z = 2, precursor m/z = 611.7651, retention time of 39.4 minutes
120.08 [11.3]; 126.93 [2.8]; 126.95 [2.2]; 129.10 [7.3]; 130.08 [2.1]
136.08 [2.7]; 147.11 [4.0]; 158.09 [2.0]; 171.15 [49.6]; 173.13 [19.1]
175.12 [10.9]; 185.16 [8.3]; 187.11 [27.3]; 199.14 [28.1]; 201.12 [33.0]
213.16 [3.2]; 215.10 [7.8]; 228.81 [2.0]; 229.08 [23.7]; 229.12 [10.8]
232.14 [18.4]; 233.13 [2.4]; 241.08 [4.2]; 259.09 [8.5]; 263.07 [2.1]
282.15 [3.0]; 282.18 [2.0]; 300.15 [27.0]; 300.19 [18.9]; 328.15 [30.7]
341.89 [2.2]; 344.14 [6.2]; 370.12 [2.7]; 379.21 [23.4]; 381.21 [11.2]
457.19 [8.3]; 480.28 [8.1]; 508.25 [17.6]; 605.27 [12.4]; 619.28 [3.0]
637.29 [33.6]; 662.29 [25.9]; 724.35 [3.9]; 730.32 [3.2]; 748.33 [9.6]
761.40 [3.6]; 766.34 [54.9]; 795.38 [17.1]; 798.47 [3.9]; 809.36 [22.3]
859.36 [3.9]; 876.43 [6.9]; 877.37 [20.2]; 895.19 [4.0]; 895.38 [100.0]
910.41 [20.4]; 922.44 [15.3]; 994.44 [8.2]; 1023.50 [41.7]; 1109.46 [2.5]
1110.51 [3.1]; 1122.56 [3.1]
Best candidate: [+42.0106]-ADVEEEEFGR (prob. 99%)
Modified residues: acetylation on the N-terminus | Formula: C51H75N13O22 | Matched intensity: 57% | Cleavages seen: 8 of 9 | Observed mass: 1221.516 Da
Peak identities:
120.08: Imm-F
158.09: y1-NH3
175.12: y1
187.11: internal-DV-CO
201.12: internal-VE-CO
215.10: internal-DV
229.08: b2
229.12: internal-VE
232.14: y2
241.08: internal-EE-H2O
259.09: internal-EE
300.15: a3
328.15: b3
344.14: internal-DVE
379.21: y3
457.19: b4
508.25: y4
619.28: y5-H2O
637.29: y5
748.33: y6-H2O
766.34: y6
877.37: y7-H2O
895.38: y7
994.44: y8
Further peaks fit a co-eluting peptide: VVLDAEDVSFK [z=2] - y1 147.11, b2 199.14, y3 381.21, y4 480.28, y6 724.35, y7 795.38, y8 910.41, y9 1023.50, y10 1122.56

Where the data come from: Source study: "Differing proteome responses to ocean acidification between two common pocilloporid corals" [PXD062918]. Origin (species): Stylophora pistillata. Conditions of this sample: material: whole body tissue; treatment: seawater pCO2 ~940 ppm; time: 62 days; medium: seawater at 28 C; method: Q Exactive HF, label-free. enzyme=trypsin. Note that fragmentation was by HCD.